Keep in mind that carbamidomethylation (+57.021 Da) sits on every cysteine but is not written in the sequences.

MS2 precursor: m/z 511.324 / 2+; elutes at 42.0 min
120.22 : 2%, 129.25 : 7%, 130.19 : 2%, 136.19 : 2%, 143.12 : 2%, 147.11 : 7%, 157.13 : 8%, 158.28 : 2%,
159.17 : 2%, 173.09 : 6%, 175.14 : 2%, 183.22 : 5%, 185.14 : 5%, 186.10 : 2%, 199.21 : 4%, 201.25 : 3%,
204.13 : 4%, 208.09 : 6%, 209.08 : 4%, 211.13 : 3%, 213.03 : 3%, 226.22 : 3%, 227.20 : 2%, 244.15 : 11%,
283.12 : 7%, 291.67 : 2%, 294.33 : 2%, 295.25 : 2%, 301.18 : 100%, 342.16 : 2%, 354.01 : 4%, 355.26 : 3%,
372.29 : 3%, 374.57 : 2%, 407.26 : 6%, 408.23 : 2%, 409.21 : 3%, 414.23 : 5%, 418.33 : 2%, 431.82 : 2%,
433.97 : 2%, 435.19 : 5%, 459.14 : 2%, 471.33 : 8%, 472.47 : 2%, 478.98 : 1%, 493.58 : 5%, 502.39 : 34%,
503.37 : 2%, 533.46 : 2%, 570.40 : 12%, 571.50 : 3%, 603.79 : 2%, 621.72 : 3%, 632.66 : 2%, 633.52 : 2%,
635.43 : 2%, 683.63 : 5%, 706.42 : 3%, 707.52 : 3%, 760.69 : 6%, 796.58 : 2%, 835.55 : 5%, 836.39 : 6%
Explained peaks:
- y1 +K, 147.11
- y2 +P, 244.15
- y3 +Q, 372.29
- y4 +V, 471.33
- y5 +V, 570.40
- y7 +II, 796.58
- y3-NH3, 355.26
- b2-H2O, 208.09
- b4-NH3, 435.19
- b5-H2O, 533.46
- precursor-H2O++, 502.39
- y4 isotope, 472.47
- y5 isotope, 571.50
Candidates, best first:
#1 QPIIVVQPK | 0.99
Elemental formula: C48H84N12O12 | Share of listed intensity explained: 28%

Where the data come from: The material is from Methylorubrum extorquens PA1. Conditions of this sample: strain: PA1; material: bacterial cells; setting: in planta (Arabidopsis thaliana phyllosphere). Proteins were subjected to digestion with trypsin. Note that the data were acquired on Orbitrap Fusion with HCD fragmentation. Fragment masses are of low resolution, good to about 0.5 m/z.